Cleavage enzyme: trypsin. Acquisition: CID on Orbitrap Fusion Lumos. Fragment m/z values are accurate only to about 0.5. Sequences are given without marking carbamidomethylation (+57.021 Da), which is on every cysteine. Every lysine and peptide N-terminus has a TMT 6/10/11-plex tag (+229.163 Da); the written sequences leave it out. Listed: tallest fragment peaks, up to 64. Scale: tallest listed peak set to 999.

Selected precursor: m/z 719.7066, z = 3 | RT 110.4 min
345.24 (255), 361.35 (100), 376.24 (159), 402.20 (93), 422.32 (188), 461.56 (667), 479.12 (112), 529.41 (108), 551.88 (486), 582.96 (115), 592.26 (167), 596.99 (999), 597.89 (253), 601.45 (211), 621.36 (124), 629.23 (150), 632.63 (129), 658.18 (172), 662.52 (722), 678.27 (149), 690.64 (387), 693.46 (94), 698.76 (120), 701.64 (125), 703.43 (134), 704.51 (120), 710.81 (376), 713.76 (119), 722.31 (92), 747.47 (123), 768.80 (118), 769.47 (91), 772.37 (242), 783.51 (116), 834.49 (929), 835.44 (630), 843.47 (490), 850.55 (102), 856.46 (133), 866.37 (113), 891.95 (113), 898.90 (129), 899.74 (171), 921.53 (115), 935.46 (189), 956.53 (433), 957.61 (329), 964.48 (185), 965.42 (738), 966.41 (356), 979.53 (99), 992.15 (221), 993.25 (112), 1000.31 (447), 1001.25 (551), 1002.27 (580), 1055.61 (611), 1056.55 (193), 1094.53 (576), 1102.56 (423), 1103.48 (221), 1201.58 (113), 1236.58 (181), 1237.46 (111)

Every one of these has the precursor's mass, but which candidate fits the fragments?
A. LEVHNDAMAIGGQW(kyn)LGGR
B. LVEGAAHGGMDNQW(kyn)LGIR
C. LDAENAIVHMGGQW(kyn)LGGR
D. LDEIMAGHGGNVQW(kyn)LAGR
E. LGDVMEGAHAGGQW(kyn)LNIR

C, namely LDAENAIVHMGGQW(kyn)LGGR.

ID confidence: very likely, 90%
Fragment matches: 402.20 [y4]; 529.41 [b3]; 551.88 [y10++]; 592.26 [y5]; 596.99 [b9++]; 601.45 [y11++]; 662.52 [b10++]; 690.64 [b11++]; 693.46 [y13++]; 713.76 [prec-H2O+++]; 772.37 [b5]; 783.51 [b13++]; 834.49 [y8]; 835.44 [y8 isotope]; 843.47 [b6]; 850.55 [y16++]; 935.46 [b15++]; 956.53 [b7]; 957.61 [b7 isotope]; 965.42 [y9]; 966.41 [y9 isotope]; 992.15 [b17++]; 1055.61 [b8]; 1056.55 [b8 isotope]; 1102.56 [y10]; 1103.48 [y10 isotope]; 1201.58 [y11]